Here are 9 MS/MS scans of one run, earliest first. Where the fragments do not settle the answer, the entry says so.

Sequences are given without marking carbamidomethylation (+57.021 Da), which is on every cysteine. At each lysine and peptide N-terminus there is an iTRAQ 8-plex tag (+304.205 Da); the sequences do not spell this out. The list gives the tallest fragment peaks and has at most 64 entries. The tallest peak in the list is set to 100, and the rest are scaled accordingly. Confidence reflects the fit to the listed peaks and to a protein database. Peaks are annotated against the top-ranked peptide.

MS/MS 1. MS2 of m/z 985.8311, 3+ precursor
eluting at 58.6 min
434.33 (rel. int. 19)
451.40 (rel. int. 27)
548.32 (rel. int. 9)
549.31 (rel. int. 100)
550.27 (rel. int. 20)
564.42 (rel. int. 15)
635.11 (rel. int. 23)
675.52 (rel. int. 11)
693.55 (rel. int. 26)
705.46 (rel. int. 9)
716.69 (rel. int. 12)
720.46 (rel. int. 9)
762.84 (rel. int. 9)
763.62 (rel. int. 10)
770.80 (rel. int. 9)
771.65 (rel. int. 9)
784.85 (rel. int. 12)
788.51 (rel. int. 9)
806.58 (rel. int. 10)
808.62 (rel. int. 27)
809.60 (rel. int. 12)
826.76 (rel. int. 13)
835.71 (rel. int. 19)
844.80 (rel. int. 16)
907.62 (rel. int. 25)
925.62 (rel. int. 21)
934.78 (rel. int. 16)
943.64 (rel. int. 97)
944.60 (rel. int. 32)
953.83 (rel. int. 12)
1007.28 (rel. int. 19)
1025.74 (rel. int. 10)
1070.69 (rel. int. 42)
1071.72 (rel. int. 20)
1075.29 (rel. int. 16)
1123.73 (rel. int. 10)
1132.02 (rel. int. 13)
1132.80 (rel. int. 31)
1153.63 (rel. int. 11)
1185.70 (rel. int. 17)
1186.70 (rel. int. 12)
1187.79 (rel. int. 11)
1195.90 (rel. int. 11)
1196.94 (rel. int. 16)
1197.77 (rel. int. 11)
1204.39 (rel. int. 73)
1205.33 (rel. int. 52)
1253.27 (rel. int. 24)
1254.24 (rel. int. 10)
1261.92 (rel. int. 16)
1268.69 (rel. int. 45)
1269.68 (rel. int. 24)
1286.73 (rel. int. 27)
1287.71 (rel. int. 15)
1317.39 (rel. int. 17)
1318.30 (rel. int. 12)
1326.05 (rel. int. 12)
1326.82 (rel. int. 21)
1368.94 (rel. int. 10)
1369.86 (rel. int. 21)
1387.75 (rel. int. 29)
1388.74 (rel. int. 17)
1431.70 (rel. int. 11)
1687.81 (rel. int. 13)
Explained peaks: {"y1 +K": 451.40, "y2 +I": 564.42, "y3 +E": 693.55, "y4 +D": 808.62, "y5 +V": 907.62, "y6 +Y": 1070.69, "y7 +D": 1185.70, "y8 +T": 1286.73, "y9 +T": 1387.75, "y10^2 +H": 762.84, "y11 +Y": 1687.81, "y11^2": 844.80, "y14^2 +PID": 1007.28, "y18^2": 1204.39, "y19^2 +N[Deamidated]": 1261.92, "b1 +E": 434.33, "b2 +N[Deamidated]": 549.31, "b4 +GV": 705.46, "b5 +T": 806.58, "b8 +HPI": 1153.63, "b9 +D": 1268.69, "b9^2": 635.11, "b10 +Y": 1431.70, "b10^2": 716.69, "b17^2": 1132.02, "b18^2 +E": 1196.94, "b19^2 +I": 1253.27, "y3-H2O": 675.52, "b5-H2O": 788.51, "b6-H2O": 925.62, "b14^2 or b6": 943.64, "b2 13C": 550.27, "y4 13C": 809.60, "y6 13C": 1071.72, "y7 13C": 1186.70, "y8 13C": 1287.71, "y9 13C": 1388.74}
Proposed peptides:
- EN[Deamidated]GVTHPIDYHTTDYVDEIK	95%
Mods: deamidation on N2 | Molecular formula: C117[13C]14H199N31[15N]2O44 | Explained intensity: 68%

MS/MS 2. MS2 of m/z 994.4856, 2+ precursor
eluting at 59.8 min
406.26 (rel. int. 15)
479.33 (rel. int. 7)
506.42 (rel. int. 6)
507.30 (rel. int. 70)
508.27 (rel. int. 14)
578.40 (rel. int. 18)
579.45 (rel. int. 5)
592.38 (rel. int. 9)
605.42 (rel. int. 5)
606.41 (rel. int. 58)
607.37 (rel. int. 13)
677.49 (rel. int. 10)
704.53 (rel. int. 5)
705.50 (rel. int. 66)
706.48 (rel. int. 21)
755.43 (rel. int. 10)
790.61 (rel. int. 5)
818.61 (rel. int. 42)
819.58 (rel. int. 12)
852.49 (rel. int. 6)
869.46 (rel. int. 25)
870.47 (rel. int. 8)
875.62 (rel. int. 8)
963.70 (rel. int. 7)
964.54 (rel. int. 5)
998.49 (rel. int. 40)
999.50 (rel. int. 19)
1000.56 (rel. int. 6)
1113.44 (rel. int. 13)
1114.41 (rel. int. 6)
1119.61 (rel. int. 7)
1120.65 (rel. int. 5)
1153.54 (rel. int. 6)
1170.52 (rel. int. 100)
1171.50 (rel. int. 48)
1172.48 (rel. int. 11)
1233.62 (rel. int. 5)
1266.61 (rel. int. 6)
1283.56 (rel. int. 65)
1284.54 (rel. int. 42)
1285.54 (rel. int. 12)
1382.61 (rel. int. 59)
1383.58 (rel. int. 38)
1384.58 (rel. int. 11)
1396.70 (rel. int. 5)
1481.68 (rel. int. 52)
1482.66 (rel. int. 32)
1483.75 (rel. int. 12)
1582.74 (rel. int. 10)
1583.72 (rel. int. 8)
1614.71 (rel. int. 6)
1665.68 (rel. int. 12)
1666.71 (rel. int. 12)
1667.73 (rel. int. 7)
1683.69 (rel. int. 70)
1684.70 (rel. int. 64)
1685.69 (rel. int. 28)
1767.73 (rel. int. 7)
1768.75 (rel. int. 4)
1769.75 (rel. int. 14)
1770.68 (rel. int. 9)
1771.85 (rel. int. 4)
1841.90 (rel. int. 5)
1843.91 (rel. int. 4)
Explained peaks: {"y4": 406.26, "y6 +GE": 592.38, "y7 +Y": 755.43, "y8 +N": 869.46, "y9 +E": 998.49, "y10 +D": 1113.44, "y11 +G": 1170.52, "y12 +I": 1283.56, "y13 +V": 1382.61, "y14 +V": 1481.68, "b1 +W[Oxidation]": 507.30, "b2 +V": 606.41, "b3 +V": 705.50, "b4 +I": 818.61, "b5 +G": 875.62, "b7 +DE": 1119.61, "b8 +N": 1233.62, "b9 +Y": 1396.70, "b11 +GE": 1582.74, "y8-NH3": 852.49, "y11-NH3": 1153.54, "y12-NH3": 1266.61, "a1": 479.33, "a2": 578.40, "a3": 677.49, "a4": 790.61, "b1 13C": 508.27, "b2 13C": 607.37, "b3 13C": 706.48, "b4 13C": 819.58, "y8 13C": 870.47, "y9 13C": 999.50, "y10 13C": 1114.41, "b7 13C": 1120.65, "y11 13C": 1171.50, "y12 13C": 1284.54, "y13 13C": 1383.58, "y14 13C": 1482.66, "b11 13C": 1583.72}
Proposed peptides:
- W[Oxidation]VVIGDENYGEGSSR	90%
Mods: oxidation on W1 | Molecular formula: C79[13C]7H130N23[15N]O30 | Explained intensity: 75%

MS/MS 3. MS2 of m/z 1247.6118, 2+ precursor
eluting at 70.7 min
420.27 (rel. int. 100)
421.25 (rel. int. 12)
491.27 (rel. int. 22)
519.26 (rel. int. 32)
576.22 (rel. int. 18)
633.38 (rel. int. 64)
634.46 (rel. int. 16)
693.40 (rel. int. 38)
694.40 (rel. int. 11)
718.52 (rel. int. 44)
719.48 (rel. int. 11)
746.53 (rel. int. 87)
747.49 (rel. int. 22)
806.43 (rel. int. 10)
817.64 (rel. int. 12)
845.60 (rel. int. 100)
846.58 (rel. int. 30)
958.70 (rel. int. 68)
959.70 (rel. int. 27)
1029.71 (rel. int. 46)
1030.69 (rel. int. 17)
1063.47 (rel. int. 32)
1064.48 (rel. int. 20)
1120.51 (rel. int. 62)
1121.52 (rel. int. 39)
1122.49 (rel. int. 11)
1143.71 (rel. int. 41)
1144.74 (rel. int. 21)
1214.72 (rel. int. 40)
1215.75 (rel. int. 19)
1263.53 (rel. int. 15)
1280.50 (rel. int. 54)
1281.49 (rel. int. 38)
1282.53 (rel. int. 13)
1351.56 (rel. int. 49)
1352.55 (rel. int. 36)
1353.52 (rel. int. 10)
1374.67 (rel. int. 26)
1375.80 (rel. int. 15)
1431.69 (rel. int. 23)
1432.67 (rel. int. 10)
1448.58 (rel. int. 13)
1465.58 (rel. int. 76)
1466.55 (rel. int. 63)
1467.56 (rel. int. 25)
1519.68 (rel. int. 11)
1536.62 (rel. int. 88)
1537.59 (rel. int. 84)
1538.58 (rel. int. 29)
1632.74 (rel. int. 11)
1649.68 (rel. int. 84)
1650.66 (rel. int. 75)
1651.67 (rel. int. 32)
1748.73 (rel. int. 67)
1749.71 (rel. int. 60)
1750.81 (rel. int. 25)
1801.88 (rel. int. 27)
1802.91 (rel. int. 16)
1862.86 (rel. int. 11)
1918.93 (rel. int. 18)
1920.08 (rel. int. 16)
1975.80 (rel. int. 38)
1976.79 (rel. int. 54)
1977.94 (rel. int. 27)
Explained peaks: {"y5": 693.40, "y6 +I": 806.43, "y8 +PC": 1063.47, "y9 +G": 1120.51, "y10 +C": 1280.50, "y11 +A": 1351.56, "y12 +N": 1465.58, "y13 +A": 1536.62, "y14 +L": 1649.68, "y15 +V": 1748.73, "y17 +GI": 1918.93, "y18 +G": 1975.80, "b1 +D": 420.27, "b2 +V": 519.26, "b3 +G": 576.22, "b4 +G": 633.38, "b5 +I": 746.53, "b6 +V": 845.60, "b7 +L": 958.70, "b8 +A": 1029.71, "b9 +N": 1143.71, "b10 +A": 1214.72, "b11 +C": 1374.67, "b12 +G": 1431.69, "b15 +PCI": 1801.88, "y10-NH3": 1263.53, "y12-NH3": 1448.58, "y13-NH3": 1519.68, "y14-NH3": 1632.74, "a6": 817.64, "a2 or y3-NH3": 491.27, "b1 13C": 421.25, "b4 13C": 634.46, "y5 13C": 694.40, "b5 13C": 747.49, "b6 13C": 846.58, "b7 13C": 959.70, "b8 13C": 1030.69, "y8 13C": 1064.48, "y9 13C": 1121.52, "b9 13C": 1144.74, "b10 13C": 1215.75, "y10 13C": 1281.49, "y11 13C": 1352.55, "b11 13C": 1375.80, "b12 13C": 1432.67, "y12 13C": 1466.55, "y13 13C": 1537.59, "y14 13C": 1650.66, "y15 13C": 1749.71, "b15 13C": 1802.91, "y17 13C": 1920.08, "y18 13C": 1976.79}
Proposed peptides:
- DVGGIVLANACGPCIGQW[Dioxidation]DR	80%

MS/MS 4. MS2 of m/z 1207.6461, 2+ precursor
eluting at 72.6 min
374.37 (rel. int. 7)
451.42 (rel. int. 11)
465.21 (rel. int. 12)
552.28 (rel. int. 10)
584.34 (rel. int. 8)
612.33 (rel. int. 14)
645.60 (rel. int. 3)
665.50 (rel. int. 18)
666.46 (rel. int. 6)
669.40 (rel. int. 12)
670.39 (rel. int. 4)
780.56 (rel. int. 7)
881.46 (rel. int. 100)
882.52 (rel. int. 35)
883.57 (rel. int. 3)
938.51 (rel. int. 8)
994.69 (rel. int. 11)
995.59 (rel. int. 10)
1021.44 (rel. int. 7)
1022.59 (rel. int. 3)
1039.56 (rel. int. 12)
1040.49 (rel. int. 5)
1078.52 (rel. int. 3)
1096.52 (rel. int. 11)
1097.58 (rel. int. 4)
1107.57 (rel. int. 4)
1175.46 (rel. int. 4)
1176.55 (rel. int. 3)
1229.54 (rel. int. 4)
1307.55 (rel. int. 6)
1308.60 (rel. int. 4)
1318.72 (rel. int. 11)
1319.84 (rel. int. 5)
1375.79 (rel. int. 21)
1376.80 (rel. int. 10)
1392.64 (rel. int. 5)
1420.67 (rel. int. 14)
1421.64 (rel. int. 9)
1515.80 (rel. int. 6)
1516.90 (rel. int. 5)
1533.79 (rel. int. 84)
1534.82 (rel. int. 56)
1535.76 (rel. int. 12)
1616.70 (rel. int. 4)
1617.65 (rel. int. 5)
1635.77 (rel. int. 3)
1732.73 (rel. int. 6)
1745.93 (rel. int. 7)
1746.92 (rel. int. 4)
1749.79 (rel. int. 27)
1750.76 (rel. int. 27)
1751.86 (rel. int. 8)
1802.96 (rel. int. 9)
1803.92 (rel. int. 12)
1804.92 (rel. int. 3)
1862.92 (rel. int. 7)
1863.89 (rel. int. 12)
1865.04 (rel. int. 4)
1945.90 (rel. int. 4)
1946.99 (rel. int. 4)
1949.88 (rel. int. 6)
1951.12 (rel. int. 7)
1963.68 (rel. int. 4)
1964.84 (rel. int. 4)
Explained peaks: {"y1 +K": 451.42, "y2 +T": 552.28, "y3 +I": 665.50, "y4 +D": 780.56, "y6 +LT": 994.69, "y7 +I": 1107.57, "y9 +PN": 1318.72, "y10 +G": 1375.79, "y14": 1745.93, "y15 +G": 1802.96, "b1 +C": 465.21, "b2 +F": 612.33, "b3 +G": 669.40, "b6 +PDG": 938.51, "b7 +T": 1039.56, "b8 +G": 1096.52, "b10 +PN": 1307.55, "b11 +I": 1420.67, "b14 +LTD": 1749.79, "b15 +I": 1862.92, "b7-H2O": 1021.44, "b8-H2O": 1078.52, "b9-H2O": 1175.46, "b13-H2O": 1616.70, "b13-NH3": 1617.65, "b14-NH3": 1732.73, "b16-H2O": 1945.90, "a2": 584.34, "a11": 1392.64, "b5 or y5": 881.46, "y12 or b12": 1533.79, "y3 13C": 666.46, "b3 13C": 670.39, "b7-H2O 13C": 1022.59, "b7 13C": 1040.49, "b8 13C": 1097.58, "b10 13C": 1308.60, "y9 13C": 1319.84, "y10 13C": 1376.80, "b11 13C": 1421.64, "y14 13C": 1746.92, "b14 13C": 1750.76, "y15 13C": 1803.92}
Proposed peptides:
- CFGPDGTGPNILTDITK	99%
Mods: only the fixed ones | Molecular formula: C92[13C]14H172N26[15N]2O33S | Explained intensity: 73%

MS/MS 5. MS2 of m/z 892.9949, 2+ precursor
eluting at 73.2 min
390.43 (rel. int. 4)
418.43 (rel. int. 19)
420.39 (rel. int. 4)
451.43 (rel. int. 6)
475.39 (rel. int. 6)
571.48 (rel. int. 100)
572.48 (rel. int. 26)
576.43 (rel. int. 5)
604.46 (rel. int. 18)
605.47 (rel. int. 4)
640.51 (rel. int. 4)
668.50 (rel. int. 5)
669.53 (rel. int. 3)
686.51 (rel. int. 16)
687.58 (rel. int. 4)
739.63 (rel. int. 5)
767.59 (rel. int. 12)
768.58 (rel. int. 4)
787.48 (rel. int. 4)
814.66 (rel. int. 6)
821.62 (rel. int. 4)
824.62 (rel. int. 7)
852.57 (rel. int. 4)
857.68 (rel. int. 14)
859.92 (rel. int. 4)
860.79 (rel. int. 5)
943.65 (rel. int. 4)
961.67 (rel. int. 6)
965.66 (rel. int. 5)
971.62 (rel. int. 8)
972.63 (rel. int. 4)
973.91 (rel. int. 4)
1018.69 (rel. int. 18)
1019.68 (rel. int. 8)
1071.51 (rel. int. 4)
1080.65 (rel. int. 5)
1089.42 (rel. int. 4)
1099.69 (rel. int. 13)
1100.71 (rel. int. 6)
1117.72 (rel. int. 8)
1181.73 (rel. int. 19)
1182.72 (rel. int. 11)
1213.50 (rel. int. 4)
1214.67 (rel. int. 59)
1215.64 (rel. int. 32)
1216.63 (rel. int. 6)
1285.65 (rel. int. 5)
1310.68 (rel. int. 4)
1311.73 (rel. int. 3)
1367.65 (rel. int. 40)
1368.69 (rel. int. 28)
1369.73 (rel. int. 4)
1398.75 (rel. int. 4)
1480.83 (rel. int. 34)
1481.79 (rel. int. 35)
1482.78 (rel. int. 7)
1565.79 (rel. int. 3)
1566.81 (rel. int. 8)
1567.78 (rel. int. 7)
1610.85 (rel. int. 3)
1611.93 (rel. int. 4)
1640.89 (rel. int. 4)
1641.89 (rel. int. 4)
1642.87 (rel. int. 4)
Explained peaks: {"y5": 571.48, "y6 +N[Deamidated]": 686.51, "y7 +Q": 814.66, "y8 +F": 961.67, "y9 +G": 1018.69, "y10 +Y": 1181.73, "y11 +E": 1310.68, "y12 +G": 1367.65, "b1 +L": 418.43, "b2 +G": 475.39, "b3 +E": 604.46, "b4 +Y": 767.59, "b5 +G": 824.62, "b6 +F": 971.62, "b7 +Q": 1099.69, "b8 +N[Deamidated]": 1214.67, "b9 +A": 1285.65, "b10 +L": 1398.75, "b12 +IV": 1610.85, "y6-H2O": 668.50, "a1": 390.43, "a3": 576.43, "a4": 739.63, "y5 13C": 572.48, "b3 13C": 605.47, "y6 13C": 687.58, "b4 13C": 768.58, "b6 13C": 972.63, "y9 13C": 1019.68, "b7 13C": 1100.71, "y10 13C": 1182.72, "b8 13C": 1215.64, "y11 13C": 1311.73, "y12 13C": 1368.69, "b12 13C": 1611.93}
Proposed peptides:
- LGEYGFQN[Deamidated]ALIVR	50%
- LGEYGFQN[Deamidated]AILVR	50%

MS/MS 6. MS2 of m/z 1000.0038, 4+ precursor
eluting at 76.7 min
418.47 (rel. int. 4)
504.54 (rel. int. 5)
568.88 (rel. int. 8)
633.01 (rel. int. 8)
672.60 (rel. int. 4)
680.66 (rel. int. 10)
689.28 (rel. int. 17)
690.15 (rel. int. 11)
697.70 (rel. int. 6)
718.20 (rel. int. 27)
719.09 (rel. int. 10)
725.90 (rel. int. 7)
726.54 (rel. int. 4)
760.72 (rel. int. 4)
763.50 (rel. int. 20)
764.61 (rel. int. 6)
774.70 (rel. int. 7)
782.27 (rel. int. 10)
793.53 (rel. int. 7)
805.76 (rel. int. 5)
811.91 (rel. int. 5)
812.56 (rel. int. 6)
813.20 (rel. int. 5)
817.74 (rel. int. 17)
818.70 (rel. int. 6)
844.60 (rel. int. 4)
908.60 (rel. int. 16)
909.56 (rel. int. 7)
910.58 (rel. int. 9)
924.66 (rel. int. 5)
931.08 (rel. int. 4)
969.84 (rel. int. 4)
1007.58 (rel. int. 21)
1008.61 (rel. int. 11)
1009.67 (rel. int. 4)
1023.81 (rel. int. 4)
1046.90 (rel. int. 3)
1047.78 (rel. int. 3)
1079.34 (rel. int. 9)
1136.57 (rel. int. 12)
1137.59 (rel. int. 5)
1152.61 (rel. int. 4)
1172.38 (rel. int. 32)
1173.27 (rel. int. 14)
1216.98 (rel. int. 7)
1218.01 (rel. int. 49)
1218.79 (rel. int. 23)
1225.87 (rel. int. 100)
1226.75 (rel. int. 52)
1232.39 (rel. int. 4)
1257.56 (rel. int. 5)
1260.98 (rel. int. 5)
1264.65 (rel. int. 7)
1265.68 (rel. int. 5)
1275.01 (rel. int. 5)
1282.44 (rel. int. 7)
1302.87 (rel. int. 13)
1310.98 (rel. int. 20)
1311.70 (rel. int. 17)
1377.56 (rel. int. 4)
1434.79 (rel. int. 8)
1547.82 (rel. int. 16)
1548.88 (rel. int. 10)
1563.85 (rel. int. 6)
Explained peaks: {"y7": 763.50, "y18^2": 1225.87, "y18^3": 817.74, "y19^2 +I": 1282.44, "y20^2 +G": 1310.98, "b1 +L": 418.47, "b4 +M[Oxidation]DL": 793.53, "b5 +D": 908.60, "b6 +V": 1007.58, "b7 +E": 1136.57, "b7^2": 568.88, "b8 +Q": 1264.65, "b8^2": 633.01, "b10 +LG": 1434.79, "b10^2": 718.20, "b11 +I": 1547.82, "y7 13C": 764.61, "b5 13C": 909.56, "b6 13C": 1008.61, "b7 13C": 1137.59, "b8 13C": 1265.68, "b11 13C": 1548.88}
Proposed peptides:
- LM[Oxidation]DLDVEQLGIPEQEYSCVVKM[Dioxidation]PSGEFAR	35%

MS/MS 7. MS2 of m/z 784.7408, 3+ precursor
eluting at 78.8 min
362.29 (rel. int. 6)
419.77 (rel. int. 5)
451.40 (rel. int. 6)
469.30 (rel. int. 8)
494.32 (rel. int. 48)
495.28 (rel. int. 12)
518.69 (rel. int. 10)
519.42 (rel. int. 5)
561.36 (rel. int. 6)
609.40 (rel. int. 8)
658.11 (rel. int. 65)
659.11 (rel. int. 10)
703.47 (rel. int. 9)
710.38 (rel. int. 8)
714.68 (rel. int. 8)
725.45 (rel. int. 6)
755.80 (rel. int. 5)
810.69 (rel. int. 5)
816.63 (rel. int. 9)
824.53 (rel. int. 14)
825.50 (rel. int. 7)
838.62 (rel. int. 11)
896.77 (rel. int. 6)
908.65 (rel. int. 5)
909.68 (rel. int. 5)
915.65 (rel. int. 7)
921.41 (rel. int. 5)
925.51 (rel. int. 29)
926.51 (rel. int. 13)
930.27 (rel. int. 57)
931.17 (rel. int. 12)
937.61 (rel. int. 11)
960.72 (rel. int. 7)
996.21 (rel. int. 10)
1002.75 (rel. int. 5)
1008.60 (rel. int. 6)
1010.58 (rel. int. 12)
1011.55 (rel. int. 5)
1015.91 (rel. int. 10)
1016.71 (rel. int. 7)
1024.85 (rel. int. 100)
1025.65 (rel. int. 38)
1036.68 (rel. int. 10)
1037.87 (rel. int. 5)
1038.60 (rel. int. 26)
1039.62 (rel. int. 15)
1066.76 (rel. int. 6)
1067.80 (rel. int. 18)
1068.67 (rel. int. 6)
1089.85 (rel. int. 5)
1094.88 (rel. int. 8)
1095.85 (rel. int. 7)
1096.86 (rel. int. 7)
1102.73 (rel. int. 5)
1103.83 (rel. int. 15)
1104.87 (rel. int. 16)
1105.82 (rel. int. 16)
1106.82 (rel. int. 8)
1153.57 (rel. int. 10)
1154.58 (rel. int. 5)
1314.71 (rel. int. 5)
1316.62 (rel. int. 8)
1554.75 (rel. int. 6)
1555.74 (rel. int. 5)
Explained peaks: -
Proposed peptides: no reliable match

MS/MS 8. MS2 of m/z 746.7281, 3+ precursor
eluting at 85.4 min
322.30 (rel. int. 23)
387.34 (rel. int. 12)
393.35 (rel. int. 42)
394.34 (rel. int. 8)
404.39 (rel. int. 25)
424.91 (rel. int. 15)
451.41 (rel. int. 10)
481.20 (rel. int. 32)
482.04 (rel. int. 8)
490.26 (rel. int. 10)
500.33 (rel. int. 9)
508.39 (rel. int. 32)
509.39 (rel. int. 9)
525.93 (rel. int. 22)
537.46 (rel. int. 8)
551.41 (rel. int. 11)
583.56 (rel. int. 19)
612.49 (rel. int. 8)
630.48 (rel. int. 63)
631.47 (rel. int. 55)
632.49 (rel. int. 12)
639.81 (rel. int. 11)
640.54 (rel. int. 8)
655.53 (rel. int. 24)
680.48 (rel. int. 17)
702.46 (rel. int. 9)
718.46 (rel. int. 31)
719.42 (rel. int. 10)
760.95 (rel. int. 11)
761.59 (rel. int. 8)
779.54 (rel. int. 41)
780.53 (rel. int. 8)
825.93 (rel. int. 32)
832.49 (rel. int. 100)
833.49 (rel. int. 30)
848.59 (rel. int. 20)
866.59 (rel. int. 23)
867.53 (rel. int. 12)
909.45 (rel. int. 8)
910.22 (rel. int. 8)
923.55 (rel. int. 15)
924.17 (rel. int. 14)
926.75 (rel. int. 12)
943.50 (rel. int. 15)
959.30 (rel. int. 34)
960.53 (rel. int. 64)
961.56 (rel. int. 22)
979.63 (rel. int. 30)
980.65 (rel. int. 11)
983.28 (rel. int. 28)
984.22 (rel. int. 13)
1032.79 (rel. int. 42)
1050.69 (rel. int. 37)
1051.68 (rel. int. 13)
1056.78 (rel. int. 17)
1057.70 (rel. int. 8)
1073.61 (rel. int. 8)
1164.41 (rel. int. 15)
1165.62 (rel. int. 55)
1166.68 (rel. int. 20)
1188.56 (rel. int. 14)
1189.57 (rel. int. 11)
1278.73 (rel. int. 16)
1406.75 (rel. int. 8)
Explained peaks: {"y2 +FR": 322.30, "y3 +A": 393.35, "y6 +D[Dehydrated]EV": 718.46, "y7 +N": 832.49, "y8 +Q": 960.53, "y8^2": 481.20, "y9 +L": 1073.61, "y9^2": 537.46, "y10 +D": 1188.56, "y11^2 +A": 630.48, "b1 +V": 404.39, "b2 +F": 551.41, "b3 +E": 680.48, "b4 +V": 779.54, "b5 +S": 866.59, "b6 +L": 979.63, "b7 +A": 1050.69, "b7^2": 525.93, "b8 +D": 1165.62, "b8^2": 583.56, "b9 +L": 1278.73, "b9^2": 639.81, "b10 +Q": 1406.75, "b11^2 +N": 760.95, "b14^2 +D[Dehydrated]EV": 923.55, "b15^2 +A": 959.30, "b16^2 +F": 1032.79, "y8-NH3": 943.50, "b5-H2O": 848.59, "y3 13C": 394.34, "y6 13C": 719.42, "b4 13C": 780.53, "y7 13C": 833.49, "b5 13C": 867.53, "y8 13C": 961.56, "b6 13C": 980.65, "b7 13C": 1051.68, "b8 13C": 1166.68, "y10 13C": 1189.57}
Proposed peptides:
- VFEVSLADLQND[Dehydrated]EVAFR	65%
- VFEVSLADLQNDE[Dehydrated]VAFR	20%

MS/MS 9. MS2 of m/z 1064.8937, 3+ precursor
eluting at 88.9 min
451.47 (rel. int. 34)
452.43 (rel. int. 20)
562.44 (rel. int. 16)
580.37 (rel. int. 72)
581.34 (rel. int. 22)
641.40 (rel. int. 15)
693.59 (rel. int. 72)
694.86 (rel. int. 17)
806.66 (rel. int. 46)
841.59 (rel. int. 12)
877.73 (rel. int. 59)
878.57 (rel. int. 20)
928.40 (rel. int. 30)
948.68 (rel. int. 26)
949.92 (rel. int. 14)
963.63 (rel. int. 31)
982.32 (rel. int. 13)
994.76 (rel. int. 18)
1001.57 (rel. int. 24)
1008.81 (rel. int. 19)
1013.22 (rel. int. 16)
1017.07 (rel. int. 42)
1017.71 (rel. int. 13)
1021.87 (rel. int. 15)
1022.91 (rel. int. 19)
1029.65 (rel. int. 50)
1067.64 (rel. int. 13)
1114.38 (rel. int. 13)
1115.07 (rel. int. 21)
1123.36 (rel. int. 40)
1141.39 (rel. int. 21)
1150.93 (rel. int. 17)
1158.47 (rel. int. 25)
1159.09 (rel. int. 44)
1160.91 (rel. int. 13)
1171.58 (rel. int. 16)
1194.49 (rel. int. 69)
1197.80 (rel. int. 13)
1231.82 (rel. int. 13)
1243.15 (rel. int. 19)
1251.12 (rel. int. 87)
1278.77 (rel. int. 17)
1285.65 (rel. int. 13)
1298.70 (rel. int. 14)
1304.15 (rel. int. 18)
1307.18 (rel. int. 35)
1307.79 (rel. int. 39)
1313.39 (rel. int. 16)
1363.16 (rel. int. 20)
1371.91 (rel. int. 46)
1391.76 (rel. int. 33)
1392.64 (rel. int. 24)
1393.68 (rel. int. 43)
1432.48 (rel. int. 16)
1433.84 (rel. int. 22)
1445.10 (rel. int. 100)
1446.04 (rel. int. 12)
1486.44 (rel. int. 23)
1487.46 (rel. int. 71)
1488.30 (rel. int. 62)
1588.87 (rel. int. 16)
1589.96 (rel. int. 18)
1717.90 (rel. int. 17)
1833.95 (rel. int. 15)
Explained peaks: {"y1 +K": 451.47, "y2 +E": 580.37, "y3 +L": 693.59, "y4 +L": 806.66, "y5 +A": 877.73, "y6 +A": 948.68, "y8 +VI": 1160.91, "y9 +A": 1231.82, "b8": 1278.77, "b11 +NPV": 1588.87, "b12 +E": 1717.90, "b15^2 +DEA": 1017.07, "b17^2 +VI": 1123.36, "b19^2 +AA": 1194.49, "b21^2 +LL": 1307.18, "b22^2 +E": 1371.91, "y2-H2O": 562.44, "b17-H2O^2": 1114.38, "y2 13C": 581.34, "y5 13C": 878.57, "b11 13C": 1589.96}
Proposed peptides:
- M[Dioxidation]VYSTCSLNPVEDEAVIAALLEK	75%

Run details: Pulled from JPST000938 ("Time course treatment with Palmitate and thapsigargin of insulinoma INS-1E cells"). Sample organism: Rattus rattus. Experimental condition: material: INS-1E insulinoma cells; strain: INS-1E. The enzyme used for digestion was trypsin. The fragmentation method was CID, and the measurements were made on LTQ Orbitrap Velos. Fragment m/z values are accurate only to about 0.5.